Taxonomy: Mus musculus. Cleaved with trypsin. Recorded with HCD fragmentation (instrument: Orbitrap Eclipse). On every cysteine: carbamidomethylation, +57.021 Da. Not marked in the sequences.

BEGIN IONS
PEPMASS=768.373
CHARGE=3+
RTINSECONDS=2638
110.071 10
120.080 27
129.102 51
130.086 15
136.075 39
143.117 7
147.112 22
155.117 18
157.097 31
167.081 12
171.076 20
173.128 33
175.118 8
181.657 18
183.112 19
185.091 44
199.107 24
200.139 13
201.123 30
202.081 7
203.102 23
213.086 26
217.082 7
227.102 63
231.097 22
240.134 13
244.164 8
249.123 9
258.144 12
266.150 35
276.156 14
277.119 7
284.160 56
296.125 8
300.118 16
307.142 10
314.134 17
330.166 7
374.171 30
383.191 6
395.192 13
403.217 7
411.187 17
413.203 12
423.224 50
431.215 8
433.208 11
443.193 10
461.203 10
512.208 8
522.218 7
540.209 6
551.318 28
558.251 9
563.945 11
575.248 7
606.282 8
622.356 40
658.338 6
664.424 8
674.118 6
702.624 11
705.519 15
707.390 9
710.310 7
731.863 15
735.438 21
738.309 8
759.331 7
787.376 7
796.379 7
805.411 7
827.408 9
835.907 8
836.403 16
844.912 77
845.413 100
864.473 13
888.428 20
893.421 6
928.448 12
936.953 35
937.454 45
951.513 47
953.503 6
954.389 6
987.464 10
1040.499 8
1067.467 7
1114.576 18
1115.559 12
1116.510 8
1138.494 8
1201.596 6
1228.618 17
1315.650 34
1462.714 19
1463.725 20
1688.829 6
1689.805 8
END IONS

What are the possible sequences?
LSTEPSPEFSNYSEIAKFEK, very high, 99%

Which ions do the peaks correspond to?
mz,ion
845.413,y14++ M+1
844.912,y14++
227.102,internal EP
284.160,b3-H2O
129.102,y1-H2O
423.224,y3
951.513,y8
937.454,y16++ M+1
185.091,internal PS
622.356,y5
136.075,Y immonium
936.953,y16++
1315.650,y11
173.128,a2
157.097,internal PS-CO
201.123,b2
374.171,internal PEF
551.318,y4
120.080,F immonium
213.086,internal TE-H2O
199.107,internal EP-CO
203.102,internal TE-CO
231.097,internal TE
147.112,y1
735.438,y6
888.428,y15++
1463.725,y12 M+1
1462.714,y12
183.112,b2-H2O
1114.576,y9
411.187,internal EPSP
1228.618,y10
314.134,internal EPS
836.403,y14-NH3++
130.086,y1-NH3
731.863,y12++
276.156,y2
864.473,y7
200.139,internal AK
258.144,y2-H2O
928.448,y16-NH3++
413.203,b4-H2O
167.081,internal PS-H2O
461.203,internal SPEF
249.123,internal EF-CO
558.251,internal PSPEF
431.215,b4
296.125,internal EPS-H2O
835.907,y14-H2O++
738.309,internal PEFSNY
330.166,internal SEI
575.248,internal PEFSN
403.217,a4
217.082,internal SE
787.376,y13-H2O++
202.081,internal SN
796.379,y13++
277.119,internal EF

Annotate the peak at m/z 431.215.
The peak at m/z 431.215 is the ion b4, which here means the first 4 residues (LSTE), charge 1+.